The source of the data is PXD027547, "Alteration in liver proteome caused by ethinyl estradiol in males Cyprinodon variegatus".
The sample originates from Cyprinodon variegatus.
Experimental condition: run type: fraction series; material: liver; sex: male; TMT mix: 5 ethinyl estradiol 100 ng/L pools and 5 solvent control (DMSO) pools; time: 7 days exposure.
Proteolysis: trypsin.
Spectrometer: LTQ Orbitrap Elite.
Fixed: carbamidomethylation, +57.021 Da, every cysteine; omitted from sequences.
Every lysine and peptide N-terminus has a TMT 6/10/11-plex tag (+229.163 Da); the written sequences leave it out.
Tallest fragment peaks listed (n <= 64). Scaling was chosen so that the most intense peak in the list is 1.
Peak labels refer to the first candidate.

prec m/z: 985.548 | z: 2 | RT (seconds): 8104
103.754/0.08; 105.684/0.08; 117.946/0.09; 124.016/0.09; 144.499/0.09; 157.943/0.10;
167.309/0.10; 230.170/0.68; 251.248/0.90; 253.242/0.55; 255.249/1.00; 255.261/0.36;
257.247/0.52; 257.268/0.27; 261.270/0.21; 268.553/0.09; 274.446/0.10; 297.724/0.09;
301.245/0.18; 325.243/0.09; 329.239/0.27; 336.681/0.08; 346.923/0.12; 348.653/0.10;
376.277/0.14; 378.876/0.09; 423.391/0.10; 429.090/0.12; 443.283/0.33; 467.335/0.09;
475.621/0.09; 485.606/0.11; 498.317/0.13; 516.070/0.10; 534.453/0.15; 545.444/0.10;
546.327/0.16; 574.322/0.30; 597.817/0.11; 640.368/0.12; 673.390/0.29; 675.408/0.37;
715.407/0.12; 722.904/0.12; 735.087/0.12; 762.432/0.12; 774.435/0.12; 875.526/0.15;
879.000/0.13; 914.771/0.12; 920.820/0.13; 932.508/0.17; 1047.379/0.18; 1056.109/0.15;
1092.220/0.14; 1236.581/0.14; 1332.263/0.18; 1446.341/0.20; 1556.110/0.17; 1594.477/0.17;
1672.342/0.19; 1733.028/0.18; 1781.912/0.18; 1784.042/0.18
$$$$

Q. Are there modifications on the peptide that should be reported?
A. Negative.

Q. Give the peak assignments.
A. 376.277 [y1 +K], 675.408 [y4 +PAM], 762.432 [y5 +S], 875.526 [y6 +L], 329.239 [b1 +V], 443.283 [b2 +N], 574.322 [b3 +M], 673.390 [b4 +V], 774.435 [b5 +T], 932.508 [b7 +AS], 301.245 [a1], 546.327 [a3], 230.170 [whole tag]

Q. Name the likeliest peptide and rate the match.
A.
1) VNMVTASYLSPAMK	confident

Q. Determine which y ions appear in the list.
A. y1, y4, y5 and y6.

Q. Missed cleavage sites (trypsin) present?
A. Missed cleavages: none.

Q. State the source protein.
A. Alpha-aminoadipic semialdehyde synthase, mitochondrial (A0A3Q2FFP1), residues 522 to 535.

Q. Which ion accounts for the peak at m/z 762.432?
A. For m/z 762.432, the assignment is y5: the last 5 residues (SPAMK), charge 1+.